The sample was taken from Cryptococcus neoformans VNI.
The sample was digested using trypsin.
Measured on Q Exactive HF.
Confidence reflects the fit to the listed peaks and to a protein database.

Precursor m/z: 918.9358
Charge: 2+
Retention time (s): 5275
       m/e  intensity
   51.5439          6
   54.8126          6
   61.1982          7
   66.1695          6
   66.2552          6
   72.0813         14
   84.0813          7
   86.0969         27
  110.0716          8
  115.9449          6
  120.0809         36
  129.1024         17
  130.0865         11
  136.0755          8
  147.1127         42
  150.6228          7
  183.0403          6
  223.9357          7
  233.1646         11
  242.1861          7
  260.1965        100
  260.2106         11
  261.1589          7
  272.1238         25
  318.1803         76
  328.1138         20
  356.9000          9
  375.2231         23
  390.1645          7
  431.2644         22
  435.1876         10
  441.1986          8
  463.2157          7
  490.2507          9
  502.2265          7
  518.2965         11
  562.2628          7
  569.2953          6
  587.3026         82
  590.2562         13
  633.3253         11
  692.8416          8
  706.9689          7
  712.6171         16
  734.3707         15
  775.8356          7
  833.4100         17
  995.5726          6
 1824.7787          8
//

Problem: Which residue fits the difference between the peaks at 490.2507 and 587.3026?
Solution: A residue mass of 97.0528, that of proline (P), matches the observed gap of 97.0519.

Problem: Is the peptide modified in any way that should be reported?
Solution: Negative.

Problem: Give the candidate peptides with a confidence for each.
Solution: {"STTYHDDLGLFPDDIK": "very high, 99%"}

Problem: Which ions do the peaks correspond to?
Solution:
mz,ion
260.1965,y2
587.3026,y5
318.1803,int(GLF)
147.1127,y1
120.0809,imm F
86.0969,imm L/I
272.1238,b3-18
375.2231,y3
431.2644,int(LGLF)
328.1138,int(PDD)
129.1024,y1-18
734.3707,y6
590.2562,b5
130.0865,y1-17
233.1646,int(LF-28)
435.1876,b4-18
490.2507,y4
692.8416,y12(2+)
110.0716,imm H
441.1986,int(PDDI)
136.0755,imm Y
261.1589,int(LF)
242.1861,y2-18
562.2628,a5
84.0813,imm K-17
569.2953,y5-18

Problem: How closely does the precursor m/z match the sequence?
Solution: Compared with the calculated m/z (918.9362), the error amounts to -0.4 ppm.

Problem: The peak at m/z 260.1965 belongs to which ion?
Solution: The m/z 260.1965 peak is y2, meaning the last 2 residues (IK), charge 1+.